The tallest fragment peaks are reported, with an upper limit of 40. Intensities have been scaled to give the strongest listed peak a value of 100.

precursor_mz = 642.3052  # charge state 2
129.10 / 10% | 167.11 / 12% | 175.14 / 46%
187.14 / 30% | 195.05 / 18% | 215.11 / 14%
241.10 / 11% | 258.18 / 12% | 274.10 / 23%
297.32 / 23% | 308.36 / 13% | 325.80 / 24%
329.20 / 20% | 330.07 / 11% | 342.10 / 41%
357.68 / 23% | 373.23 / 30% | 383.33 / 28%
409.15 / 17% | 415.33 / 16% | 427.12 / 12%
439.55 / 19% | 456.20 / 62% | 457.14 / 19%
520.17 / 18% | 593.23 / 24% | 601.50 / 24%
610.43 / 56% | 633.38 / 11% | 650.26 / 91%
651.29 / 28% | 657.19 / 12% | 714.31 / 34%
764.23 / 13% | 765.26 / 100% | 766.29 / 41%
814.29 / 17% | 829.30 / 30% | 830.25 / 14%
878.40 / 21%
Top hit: [-17.0265]-QETLDGHM[+15.9949]VVR
Confidence in the match: very strong, 99%
Modified residues: ammonia loss on the N-terminus and oxidation on M8
Formula: C53H86N16O19S
Mass error: -1.4 ppm
Share of listed intensity explained: 39%
Protein: Neural cell adhesion molecule 1 (Ncam1, P13596)
Position in protein: 363-373
Taxon: Rattus norvegicus
Neutral mass: 1282.596 Da
Interpreted peaks:
* 175.14 = y1
* 241.10 = b2
* 274.10 = y2
* 329.20 = y5^2+
* 342.10 = b3
* 357.68 = y6^2+
* 373.23 = y3
* 415.33 = y7^2+
* 427.12 = a4
* 456.20 = b8^2+
* 520.17 = y4
* 633.38 = precursor-H2O^2+
* 657.19 = y5
* 714.31 = y6
* 764.23 = b7
* 829.30 = y7
* 830.25 = y7 iso1

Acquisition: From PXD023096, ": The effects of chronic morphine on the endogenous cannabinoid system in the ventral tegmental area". Source species: Rattus norvegicus. Sample details: strain: Sprague Dawley; material: ventral tegmental area tissue; extract: RIPA lysate, SDS-PAGE in-gel trypsin digest. The measurements were made on Orbitrap Fusion Lumos. Fragment m/z values are accurate only to about 0.5.